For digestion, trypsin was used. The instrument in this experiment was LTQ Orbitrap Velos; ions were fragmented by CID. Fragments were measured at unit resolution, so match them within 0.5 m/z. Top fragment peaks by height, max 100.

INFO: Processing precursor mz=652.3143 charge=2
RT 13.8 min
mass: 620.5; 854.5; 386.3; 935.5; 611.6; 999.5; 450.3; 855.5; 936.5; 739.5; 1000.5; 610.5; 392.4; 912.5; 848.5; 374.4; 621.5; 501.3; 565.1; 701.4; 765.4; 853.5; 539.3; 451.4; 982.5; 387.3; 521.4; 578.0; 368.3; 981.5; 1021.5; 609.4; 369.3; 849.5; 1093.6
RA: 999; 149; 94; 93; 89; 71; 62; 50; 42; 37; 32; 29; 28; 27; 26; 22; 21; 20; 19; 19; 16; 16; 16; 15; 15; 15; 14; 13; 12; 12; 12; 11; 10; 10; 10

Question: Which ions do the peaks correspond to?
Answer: [(854.5, "b5"), (450.3, "y3"), (855.5, "b5 13C"), (739.5, "b4"), (610.5, "b3"), (392.4, "b1"), (912.5, "y7"), (374.4, "y6-H2O(2+)"), (451.4, "y3 13C"), (982.5, "b6")]

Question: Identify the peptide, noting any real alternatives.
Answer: [iTRAQ8plex]-SFAEDQM[Oxidation]R
Posterior probability: 99%

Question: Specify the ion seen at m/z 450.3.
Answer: The m/z 450.3 peak is y3, meaning the last 3 residues (QMR), charge 1+.